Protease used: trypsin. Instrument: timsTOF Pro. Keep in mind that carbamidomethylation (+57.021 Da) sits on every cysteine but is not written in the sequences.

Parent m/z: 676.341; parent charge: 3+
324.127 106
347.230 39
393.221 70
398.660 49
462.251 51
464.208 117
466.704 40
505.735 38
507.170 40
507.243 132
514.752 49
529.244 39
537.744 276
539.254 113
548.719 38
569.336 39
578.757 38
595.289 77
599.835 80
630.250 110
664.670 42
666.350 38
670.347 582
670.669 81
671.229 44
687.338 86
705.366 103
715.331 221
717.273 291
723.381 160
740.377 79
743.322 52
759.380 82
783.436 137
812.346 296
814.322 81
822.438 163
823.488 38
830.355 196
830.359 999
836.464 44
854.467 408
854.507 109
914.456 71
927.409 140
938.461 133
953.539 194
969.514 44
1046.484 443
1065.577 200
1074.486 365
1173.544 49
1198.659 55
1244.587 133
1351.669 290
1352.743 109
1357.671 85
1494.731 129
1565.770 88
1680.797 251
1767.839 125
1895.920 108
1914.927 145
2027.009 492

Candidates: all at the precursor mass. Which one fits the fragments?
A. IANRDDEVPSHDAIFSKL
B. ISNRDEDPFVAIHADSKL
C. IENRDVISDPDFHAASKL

The peptide is ISNRDEDPFVAIHADSKL (B).

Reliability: firm
Peak annotations: {"internal-HAD": 324.127, "y3": 347.230, "internal-AIHA": 393.221, "y4": 462.251, "b8++": 464.208, "b9++": 537.744, "b10-NH3++": 578.757, "y6": 670.347, "parent-NH3+++": 670.669, "a6": 687.338, "b6": 715.331, "y7": 783.436, "b7-H2O": 812.346, "b7": 830.359, "y8-H2O": 836.464, "y8": 854.467, "b8": 927.409, "y9": 953.539, "a9": 1046.484, "b9": 1074.486, "b10": 1173.544, "b11": 1244.587, "b12": 1357.671, "b13": 1494.731, "b14": 1565.770, "b15": 1680.797, "b16": 1767.839, "b17": 1895.920, "parent": 2027.009}